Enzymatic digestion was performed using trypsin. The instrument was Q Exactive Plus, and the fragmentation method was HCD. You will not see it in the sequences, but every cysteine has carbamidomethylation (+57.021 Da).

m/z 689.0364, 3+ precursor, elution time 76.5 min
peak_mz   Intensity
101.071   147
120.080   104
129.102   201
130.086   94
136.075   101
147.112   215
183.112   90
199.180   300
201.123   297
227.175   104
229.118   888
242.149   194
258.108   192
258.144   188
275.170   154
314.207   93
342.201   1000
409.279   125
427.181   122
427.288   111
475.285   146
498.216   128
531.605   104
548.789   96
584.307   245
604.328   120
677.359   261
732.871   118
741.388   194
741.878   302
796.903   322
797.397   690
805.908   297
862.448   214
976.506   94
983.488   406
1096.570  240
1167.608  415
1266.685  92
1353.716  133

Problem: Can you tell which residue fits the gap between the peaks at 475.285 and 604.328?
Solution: The separation is 129.043, consistent with glutamate (E) at residue mass 129.043.

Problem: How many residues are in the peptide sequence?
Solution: Peptide length = 18 residues.

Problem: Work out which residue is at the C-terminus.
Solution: The residue is lysine (K).

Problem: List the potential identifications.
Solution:
#1 IDLIQESVAINQHESIQK	99%

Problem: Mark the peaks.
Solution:
  342.201 b3+
  229.118 b2+
  797.397 y14-NH3++
  1167.608 y10+
  983.488 y8+
  796.903 y14-H2O++
  741.878 y13++
  199.180 int LI-CO
  201.123 a2+
  805.908 y14++
  677.359 y12++
  584.307 y10++
  1096.570 y9+
  147.112 y1+
  862.448 y15++
  129.102 y1-H2O+
  741.388 y6+
  242.149 int IQ
  258.108 int QE
  258.144 y2-NH3+
  275.170 y2+
  101.071 immonium Q
  475.285 y4+
  1353.716 y12+
  604.328 y5+
  732.871 y13-H2O++
  227.175 int LI
  548.789 y9++
  130.086 y1-NH3+
  976.506 y17++
  314.207 a3+
  1266.685 y11+

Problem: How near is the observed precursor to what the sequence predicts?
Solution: The theoretical value, m/z 689.0357, yields a relative error of +1.1 ppm.